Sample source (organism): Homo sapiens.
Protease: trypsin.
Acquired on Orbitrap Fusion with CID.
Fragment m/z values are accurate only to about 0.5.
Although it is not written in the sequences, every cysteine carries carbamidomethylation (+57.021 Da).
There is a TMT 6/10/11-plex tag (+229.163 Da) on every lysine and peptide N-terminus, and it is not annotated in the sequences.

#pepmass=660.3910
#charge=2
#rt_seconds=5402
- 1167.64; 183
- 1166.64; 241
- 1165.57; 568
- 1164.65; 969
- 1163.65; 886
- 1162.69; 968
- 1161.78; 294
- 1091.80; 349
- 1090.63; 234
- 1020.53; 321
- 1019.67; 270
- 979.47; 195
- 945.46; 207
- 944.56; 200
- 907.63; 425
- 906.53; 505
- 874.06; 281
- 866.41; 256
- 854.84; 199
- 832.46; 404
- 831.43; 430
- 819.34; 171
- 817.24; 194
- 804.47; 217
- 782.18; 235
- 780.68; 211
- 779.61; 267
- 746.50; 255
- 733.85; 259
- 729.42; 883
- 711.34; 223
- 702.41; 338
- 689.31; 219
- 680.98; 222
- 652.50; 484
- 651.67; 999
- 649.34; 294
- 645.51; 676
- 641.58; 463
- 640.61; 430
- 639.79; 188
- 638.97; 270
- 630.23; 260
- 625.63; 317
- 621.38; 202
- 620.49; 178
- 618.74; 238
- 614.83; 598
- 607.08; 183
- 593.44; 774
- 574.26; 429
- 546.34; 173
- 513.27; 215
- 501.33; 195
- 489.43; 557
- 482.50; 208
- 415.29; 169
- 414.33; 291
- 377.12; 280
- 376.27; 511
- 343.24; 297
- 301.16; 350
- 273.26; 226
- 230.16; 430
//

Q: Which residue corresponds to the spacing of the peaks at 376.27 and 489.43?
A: A residue mass of 113.08, that of leucine or isoleucine (L/I), matches the observed gap of 113.16.

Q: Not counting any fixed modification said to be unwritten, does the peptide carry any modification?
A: None to report.

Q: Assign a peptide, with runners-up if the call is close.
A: ALCQELK - high, 99%

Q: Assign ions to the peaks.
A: 651.67 [precursor-H2O++], 489.43 [y2+], 376.27 [y1+], 906.53 [y5+], 831.43 [b5+], 574.26 [b3+], 301.16 [b1+], 702.41 [b4+], 414.33 [b2+], 1019.67 [y6+], 746.50 [y4+], 273.26 [a1+], 944.56 [b6+], 546.34 [a3+]

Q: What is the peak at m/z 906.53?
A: m/z 906.53 is assigned as y5+, that is, the last 5 residues (CQELK), charge 1+.

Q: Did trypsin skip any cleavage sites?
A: No missed cleavages.

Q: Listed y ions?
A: y1, y2, y4, y5 and y6.

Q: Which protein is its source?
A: Disks large homolog 5 (DLG5, Q8TDM6), residues 504 to 510.